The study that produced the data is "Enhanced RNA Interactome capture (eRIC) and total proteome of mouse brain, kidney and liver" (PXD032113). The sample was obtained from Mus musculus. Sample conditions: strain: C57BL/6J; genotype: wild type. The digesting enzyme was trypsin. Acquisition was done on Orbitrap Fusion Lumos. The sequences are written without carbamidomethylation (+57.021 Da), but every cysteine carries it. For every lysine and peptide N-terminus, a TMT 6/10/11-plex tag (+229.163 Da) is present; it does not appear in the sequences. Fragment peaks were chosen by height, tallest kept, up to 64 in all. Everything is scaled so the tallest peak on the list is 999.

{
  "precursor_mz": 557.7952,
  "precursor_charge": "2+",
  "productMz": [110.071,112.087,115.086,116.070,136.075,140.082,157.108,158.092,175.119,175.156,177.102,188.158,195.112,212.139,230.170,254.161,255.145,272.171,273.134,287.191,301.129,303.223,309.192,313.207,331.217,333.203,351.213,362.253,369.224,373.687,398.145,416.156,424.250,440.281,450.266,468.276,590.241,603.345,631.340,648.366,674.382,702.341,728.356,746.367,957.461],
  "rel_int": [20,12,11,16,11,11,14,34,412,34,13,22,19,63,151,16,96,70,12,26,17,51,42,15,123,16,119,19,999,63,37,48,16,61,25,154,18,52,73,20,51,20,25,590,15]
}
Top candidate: THYDPPR (99%)
Monoisotopic mass: 1113.5770 Da | Error: -1.0 ppm | Bonds covered: 6 of 6 | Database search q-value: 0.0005 | Precursor neutral mass: 1113.576 Da | Residues the ladder does not order: none
Fragment matches:
imm. H	110.071
imm. R-17	112.087
imm. Y	136.075
y1-18	157.108
y1-17	158.092
y1	175.119
internal PP	195.112
cleaved tag	230.170
y2-18	254.161
y2-17	255.145
y2	272.171
internal HY-28	273.134
internal HY	301.129
a1	303.223
b1	331.217
y3-18	351.213
y3	369.224
b4^2	373.687
internal HYD	416.156
a2	440.281
b2-18	450.266
b2	468.276
a3	603.345
b3	631.340
b4-18	728.356
b4	746.367